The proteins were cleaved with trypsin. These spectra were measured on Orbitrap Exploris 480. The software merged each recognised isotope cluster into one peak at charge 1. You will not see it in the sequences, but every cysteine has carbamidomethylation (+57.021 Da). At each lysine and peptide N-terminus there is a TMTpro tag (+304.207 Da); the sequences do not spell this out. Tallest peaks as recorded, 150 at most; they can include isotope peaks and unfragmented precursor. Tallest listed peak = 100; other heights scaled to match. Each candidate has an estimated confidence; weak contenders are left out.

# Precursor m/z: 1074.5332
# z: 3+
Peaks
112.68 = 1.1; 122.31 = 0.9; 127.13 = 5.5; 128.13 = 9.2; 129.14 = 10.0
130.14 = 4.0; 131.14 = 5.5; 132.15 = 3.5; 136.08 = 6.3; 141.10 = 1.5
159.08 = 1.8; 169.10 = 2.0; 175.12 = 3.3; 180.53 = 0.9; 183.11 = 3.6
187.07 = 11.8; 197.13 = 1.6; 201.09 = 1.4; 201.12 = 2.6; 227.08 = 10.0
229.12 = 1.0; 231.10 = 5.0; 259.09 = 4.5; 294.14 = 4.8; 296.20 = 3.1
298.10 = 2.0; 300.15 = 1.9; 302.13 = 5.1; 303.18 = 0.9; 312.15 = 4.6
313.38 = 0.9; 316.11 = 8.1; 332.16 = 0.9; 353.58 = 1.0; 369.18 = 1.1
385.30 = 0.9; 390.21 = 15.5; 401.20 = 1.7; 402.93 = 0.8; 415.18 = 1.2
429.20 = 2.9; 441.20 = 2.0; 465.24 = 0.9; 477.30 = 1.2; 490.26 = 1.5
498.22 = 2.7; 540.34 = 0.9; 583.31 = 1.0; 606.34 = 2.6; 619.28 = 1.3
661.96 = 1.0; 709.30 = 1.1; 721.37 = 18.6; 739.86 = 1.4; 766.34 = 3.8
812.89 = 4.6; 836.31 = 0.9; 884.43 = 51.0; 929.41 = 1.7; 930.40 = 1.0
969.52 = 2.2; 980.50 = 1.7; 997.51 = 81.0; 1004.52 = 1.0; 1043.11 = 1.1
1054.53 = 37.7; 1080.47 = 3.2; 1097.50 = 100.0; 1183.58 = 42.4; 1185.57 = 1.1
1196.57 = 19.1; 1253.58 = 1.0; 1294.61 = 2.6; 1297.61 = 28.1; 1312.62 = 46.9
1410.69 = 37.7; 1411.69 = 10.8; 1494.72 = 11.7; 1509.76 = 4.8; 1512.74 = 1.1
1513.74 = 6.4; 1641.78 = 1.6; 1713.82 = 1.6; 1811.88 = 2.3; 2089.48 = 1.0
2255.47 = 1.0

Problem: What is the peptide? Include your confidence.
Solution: TAEDYLGEEVTEAVITVPAYFNDSQR
Conf.: 99%

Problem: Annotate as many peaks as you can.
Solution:
- reporter, 127.13
- reporter, 128.13
- reporter, 129.14
- reporter, 130.14
- reporter, 131.14
- reporter, 132.15
- Imm-Y, 136.08
- int(PA-CO), 141.10
- int(GE-CO), 159.08
- int(PA), 169.10
- y1, 175.12
- int(VT-H2O), 183.11
- int(GE), 187.07
- int(VP), 197.13
- int(AE), 201.09
- int(VT), 201.12
- int(EV), 229.12
- int(TE), 231.10
- int(EE), 259.09
- int(AED-H2O), 298.10
- int(LGE), 300.15
- int(TEA), 302.13
- y2, 303.18
- int(AED), 316.11
- int(PAY), 332.16
- y3, 390.21
- int(VTEA), 401.20
- int(GEEV), 415.18
- int(LGEE), 429.20
- b2, 477.30
- b3, 606.34
- y5, 619.28
- b4, 721.37
- y6, 766.34
- b5, 884.43
- y7, 929.41
- a6, 969.52
- b6, 997.51
- b7, 1054.53
- y9-NH3, 1080.47
- y9, 1097.50
- b8, 1183.58
- y10, 1196.57
- b9-H2O, 1294.61
- y11, 1297.61
- b9, 1312.62
- y12, 1410.69
- y12 13C, 1411.69
- b11-H2O, 1494.72
- y13, 1509.76
- b11, 1512.74
- b12, 1641.78
- b14, 1811.88